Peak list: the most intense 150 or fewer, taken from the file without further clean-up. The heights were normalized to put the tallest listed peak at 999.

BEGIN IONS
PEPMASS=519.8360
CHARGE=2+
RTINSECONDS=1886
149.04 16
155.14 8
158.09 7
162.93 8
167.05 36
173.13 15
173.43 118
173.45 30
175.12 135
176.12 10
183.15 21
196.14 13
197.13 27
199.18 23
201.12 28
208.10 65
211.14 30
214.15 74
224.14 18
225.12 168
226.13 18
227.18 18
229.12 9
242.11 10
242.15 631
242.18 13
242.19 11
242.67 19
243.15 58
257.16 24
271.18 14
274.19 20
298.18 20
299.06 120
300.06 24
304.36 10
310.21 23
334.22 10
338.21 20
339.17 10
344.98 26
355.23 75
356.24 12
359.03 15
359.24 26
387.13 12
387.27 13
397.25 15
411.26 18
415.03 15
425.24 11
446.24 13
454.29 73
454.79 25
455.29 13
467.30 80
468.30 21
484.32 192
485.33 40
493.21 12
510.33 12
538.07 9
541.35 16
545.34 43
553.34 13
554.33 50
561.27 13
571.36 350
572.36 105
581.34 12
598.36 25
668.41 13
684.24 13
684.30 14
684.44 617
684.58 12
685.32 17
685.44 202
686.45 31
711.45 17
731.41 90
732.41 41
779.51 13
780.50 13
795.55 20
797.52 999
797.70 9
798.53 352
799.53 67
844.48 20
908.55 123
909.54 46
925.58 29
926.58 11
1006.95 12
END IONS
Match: LQILSPIVR
How sure: 99%
Modified residues: none | Chemical formula: C48H87N13O12 | Calculated monoisotopic mass: 1037.6597 Da | Share of listed intensity explained: 80% | Species: Clostridioides difficile | Precursor neutral mass: 1037.657 Da | Order not shown by the fragments: none
Assigned peaks: 175.12 y1, 274.19 y2, 387.27 y3, 484.32 y4, 242.67 y4^2+, 571.36 y5, 684.44 y6, 797.52 y7, 925.58 y8, 242.15 b2, 355.23 b3, 158.09 y1-NH3, 257.16 y2-NH3, 467.30 y4-NH3, 554.33 y5-NH3, 779.51 y7-H2O, 780.50 y7-NH3, 908.55 y8-NH3, 454.29 y8-H2O^2+, 224.14 b2-H2O, 225.12 b2-NH3, 338.21 b3-NH3, 214.15 a2, 173.13 internal LS-CO, 183.15 internal PI-CO, 199.18 internal IL-CO, 201.12 internal LS, 211.14 internal PI, 227.18 internal IL, 298.18 internal LSP, 310.21 internal PIV, 397.25 internal SPIV, 411.26 internal ILSP, 176.12 y1 iso1, 226.13 b2-NH3 iso1, 356.24 b3 iso1, 454.79 y8-H2O^2+ iso1, 455.29 y8-H2O^2+ iso2, 468.30 y4-NH3 iso1, 485.33 y4 iso1, 572.36 y5 iso1, 685.44 y6 iso1, 686.45 y6 iso2, 798.53 y7 iso1, 799.53 y7 iso2, 926.58 y8 iso1

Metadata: Sample: Clostridioides difficile 630. RNA-binding proteins of Clostridium difficile strain 630 were captured from cell lysate with biotinylated bait RNAs on streptavidin beads and identified by mass spectrometry. Recorded for this sample: strain: 630; material: cell lysate; extract: RNA-bait pull-down eluate (streptavidin beads). The peptides result from digestion with trypsin. The instrument was Orbitrap Fusion, and the fragmentation method was HCD.